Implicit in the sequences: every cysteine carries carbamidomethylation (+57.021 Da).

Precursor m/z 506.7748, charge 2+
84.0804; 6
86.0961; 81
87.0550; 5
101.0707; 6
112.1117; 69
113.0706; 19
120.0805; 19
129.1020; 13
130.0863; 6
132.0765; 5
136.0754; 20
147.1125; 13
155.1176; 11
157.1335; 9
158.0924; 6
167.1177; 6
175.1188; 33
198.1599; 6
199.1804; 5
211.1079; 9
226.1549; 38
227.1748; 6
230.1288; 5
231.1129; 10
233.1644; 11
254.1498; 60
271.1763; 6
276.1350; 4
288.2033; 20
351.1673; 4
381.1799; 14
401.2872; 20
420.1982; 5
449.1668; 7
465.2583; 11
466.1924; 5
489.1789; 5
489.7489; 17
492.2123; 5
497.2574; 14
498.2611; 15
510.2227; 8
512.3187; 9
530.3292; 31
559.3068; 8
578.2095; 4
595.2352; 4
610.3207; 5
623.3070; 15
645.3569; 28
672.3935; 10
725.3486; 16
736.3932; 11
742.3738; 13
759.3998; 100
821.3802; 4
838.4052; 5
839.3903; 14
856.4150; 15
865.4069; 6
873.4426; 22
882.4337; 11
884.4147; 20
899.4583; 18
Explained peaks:
y1 +R: 175.1188
y2 +L: 288.2033
y3 +L: 401.2872
y4 +E: 530.3292
y5 +D: 645.3569
y6 +N: 759.3998
y7 +N: 873.4426
b2 +[Delta:H(2)C(2)]-IN: 254.1498
b6: 725.3486
y1-NH3: 158.0924
y2-NH3: 271.1763
y4-H2O: 512.3187
y6-NH3: 742.3738
y7-NH3: 856.4150
b3-NH3: 351.1673
b4-NH3: 466.1924
b5-NH3: 595.2352
a1: 112.1117
a2: 226.1549
precursor-NH3²⁺: 498.2611
internal LL-CO: 199.1804
internal LL: 227.1748
immonium L/I: 86.0961
immonium N: 87.0550
Ranking:
  [Delta:H(2)C(2)]-INNDELLR, probability 60%
Neutral mass: 1011.535 Da

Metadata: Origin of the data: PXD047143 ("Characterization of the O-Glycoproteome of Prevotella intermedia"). This one is from Prevotella intermedia ATCC 25611 = DSM 20706. Sample details: strain: ATCC 25611. The peptides come from proteins digested with trypsin. Data were collected on Orbitrap Fusion Lumos.